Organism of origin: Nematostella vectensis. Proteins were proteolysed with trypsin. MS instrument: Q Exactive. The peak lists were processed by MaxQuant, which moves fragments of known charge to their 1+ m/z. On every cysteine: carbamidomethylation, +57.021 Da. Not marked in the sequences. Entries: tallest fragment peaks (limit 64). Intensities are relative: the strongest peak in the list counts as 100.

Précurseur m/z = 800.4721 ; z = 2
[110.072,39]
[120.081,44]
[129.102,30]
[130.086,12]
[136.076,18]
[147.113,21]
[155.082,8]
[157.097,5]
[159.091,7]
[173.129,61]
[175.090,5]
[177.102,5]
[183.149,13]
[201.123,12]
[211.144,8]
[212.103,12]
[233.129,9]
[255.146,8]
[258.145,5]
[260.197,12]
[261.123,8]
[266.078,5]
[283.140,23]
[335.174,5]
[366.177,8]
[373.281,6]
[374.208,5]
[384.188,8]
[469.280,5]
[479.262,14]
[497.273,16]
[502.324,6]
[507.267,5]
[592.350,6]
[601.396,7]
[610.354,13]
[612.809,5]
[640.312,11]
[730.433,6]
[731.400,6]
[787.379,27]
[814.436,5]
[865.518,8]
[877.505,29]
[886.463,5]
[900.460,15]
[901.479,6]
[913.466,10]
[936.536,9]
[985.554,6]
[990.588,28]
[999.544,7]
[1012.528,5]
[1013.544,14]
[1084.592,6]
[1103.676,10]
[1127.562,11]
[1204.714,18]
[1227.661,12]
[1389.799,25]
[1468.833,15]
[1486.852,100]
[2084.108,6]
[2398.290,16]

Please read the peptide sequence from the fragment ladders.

Given a precursor m/z of 800.4721 and a charge of 2+, the neutral mass equals 1598.930 Da.

For the y series, read from the C-terminus and start from water plus a proton (19.018):
y1 147.113: +128.095 = K
y2 260.197: +113.084 = L/I
y3 373.281: +113.084 = L/I
y4 502.324: +129.043 = E
y5 601.396: +99.072 = V
y6 730.433: +129.037 = E
y7 877.505: +147.072 = F
y8 990.588: +113.083 = L/I
y9 1103.676: +113.088 = L/I
y10 1204.714: +101.038 = T
y(n) 1389.799: +185.085 = a gap that could be A + N, or G + Q
y(n) 1486.852: +97.053 = P
What remains between the final y ion and the whole peptide (MH+)? 113.08 = L/I

Starting from a proton (1.007), the b series reads from the N-terminus:
b2 211.144: +210.137 = a gap that could be L/I + P
b(n) 497.273: +286.129 = a gap, not read here
b(n) 610.354: +113.081 = L/I
b(n) 999.544: +389.190 = a gap, not read here
b(n) 1227.661: +228.117 = a gap that could be D + L/I, or E + V
From the last b ion up to MH+ less water: 354.27 = a gap, not read here

These singly charged ions give only part of the sequence: LP{185.085}TLLFEVELLK. I and L are not distinguished.

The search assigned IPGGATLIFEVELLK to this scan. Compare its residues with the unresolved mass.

185.085 = GGA (calculated 185.080)
Its calculated mass is 1598.928 Da, and the precursor gives 1598.930.

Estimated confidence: near certain
Annotation: 1486.852 is y(14), 120.081 is F immonium, 129.102 is y(1)-H2O, 877.505 is y(7), 990.588 is y(8), 1389.799 is y(13), 283.140 is internal-PGGA, 147.113 is y(1), 1204.714 is y(10), 497.273 is b(6), 1468.833 is y(14)-H2O, 479.262 is b(6)-H2O, 610.354 is b(7), 183.149 is a(2), 260.197 is y(2), 212.103 is internal-PGG, 1227.661 is b(12), 130.086 is y(1)-NH3, 1103.676 is y(9), 211.144 is b(2), 155.082 is internal-PG, 384.188 is internal-PGGAT, 999.544 is b(10), 601.396 is y(5), 730.433 is y(6), 592.350 is b(7)-H2O, 373.281 is y(3), 502.324 is y(4), 469.280 is a(6)